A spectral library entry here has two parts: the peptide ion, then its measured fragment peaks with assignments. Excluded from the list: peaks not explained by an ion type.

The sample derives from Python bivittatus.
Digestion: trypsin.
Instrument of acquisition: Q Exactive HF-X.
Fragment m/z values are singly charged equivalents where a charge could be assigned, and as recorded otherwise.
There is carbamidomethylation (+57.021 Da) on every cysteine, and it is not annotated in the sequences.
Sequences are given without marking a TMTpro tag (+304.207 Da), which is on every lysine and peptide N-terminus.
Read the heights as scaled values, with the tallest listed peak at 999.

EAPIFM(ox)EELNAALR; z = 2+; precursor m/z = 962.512
175.119 : 272 y1+, 305.214 : 156 intact tag, 406.262 : 139 a1+, 434.257 : 854 b1+, 477.299 : 111 a2+
505.294 : 644 b2+, 657.404 : 206 y6+, 687.436 : 139 a4+, 715.430 : 273 b4+, 786.447 : 167 y7+
834.504 : 222 a5+, 862.499 : 190 b5+, 897.477 : 115 y8-H2O+, 915.489 : 109 y8+, 998.527 : 132 y9-CH4SO+
1074.578 : 80 b7-CH4SO+, 1145.594 : 193 y10-CH4SO+, 1203.619 : 97 b8-CH4SO+, 1355.731 : 734 y12-CH4SO+, 1419.728 : 149 y12+
1426.768 : 414 y13-CH4SO+, 1501.785 : 88 b11-CH4SO+, 1731.887 : 93 b13-H2O+, 1924.015 : 999 precursor+
Match probability: 0.99